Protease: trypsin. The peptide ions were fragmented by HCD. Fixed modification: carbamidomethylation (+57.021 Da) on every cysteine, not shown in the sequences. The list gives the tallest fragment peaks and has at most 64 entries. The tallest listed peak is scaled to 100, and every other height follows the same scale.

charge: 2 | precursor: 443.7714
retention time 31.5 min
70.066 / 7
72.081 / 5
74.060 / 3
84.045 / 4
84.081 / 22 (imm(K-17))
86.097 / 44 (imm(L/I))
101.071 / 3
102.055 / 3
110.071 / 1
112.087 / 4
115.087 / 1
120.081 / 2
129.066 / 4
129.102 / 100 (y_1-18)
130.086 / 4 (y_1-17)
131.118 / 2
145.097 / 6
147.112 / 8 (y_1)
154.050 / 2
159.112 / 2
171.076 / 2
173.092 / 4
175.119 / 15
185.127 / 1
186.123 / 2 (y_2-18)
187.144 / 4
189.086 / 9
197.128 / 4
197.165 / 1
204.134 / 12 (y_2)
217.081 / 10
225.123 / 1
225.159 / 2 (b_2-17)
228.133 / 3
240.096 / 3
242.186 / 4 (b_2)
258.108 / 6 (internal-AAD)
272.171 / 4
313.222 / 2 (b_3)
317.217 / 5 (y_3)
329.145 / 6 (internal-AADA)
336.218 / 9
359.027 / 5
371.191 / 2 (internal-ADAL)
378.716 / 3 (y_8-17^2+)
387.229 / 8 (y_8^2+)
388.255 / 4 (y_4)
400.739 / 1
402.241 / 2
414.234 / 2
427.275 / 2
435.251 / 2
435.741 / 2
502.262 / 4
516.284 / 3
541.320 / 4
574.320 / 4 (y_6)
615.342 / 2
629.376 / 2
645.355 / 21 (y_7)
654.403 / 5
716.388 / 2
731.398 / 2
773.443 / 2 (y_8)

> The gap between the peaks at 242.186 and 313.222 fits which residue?
Taking the difference yields 71.036, in agreement with alanine (A), residue mass 71.037.

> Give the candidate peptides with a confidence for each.
LKAADALGK
Match confidence: confident
Also possible: none

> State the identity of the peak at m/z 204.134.
The ion at m/z 204.134 is y_2, corresponding to the last 2 residues (GK), charge 1+.